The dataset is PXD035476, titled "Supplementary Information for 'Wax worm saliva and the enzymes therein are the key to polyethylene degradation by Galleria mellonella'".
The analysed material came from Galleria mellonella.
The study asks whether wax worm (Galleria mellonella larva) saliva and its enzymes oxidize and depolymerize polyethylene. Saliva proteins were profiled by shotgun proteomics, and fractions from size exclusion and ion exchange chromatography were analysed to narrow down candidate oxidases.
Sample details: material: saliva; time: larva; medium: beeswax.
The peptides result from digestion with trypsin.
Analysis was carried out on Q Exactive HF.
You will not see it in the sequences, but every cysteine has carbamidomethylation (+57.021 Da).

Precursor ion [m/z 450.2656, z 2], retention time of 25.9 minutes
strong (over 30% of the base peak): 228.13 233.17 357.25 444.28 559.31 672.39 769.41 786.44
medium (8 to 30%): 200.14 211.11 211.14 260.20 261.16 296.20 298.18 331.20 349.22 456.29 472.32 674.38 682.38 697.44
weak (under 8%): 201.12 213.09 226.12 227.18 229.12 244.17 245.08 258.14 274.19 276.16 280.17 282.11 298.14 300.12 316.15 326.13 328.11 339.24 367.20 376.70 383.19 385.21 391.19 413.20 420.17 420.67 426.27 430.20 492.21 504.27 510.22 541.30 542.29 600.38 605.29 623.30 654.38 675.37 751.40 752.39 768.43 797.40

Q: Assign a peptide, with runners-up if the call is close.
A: LNLDSPIK (very high)

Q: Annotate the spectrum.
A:
y2 260.20
y3 357.25
y4 444.28
y5 559.31
y6 672.39
y7 786.44
b2 228.13
y3-H2O 339.24
y4-H2O 426.27
y5-H2O 541.30
y5-NH3 542.29
y6-H2O 654.38
y7-H2O 768.43
y7-NH3 769.41
y7-NH3^2 385.21
b2-NH3 211.11
b6-NH3 623.30
a2 200.14
int LD-CO 201.12
int PI 211.14
int LD 229.12
int SPI-H2O 280.17
int DSP-H2O 282.11
int LDS-H2O 298.14
int SPI 298.18
int DSP 300.12
int LDS 316.15
int LDSP 413.20
int NLDS 430.20

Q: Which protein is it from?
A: Apolipophorin isoform X1 (LOC113521068, A0A6J1X726), residues 1046 to 1053.

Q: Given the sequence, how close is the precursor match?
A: Calculated m/z: 450.2635; error: +4.7 ppm.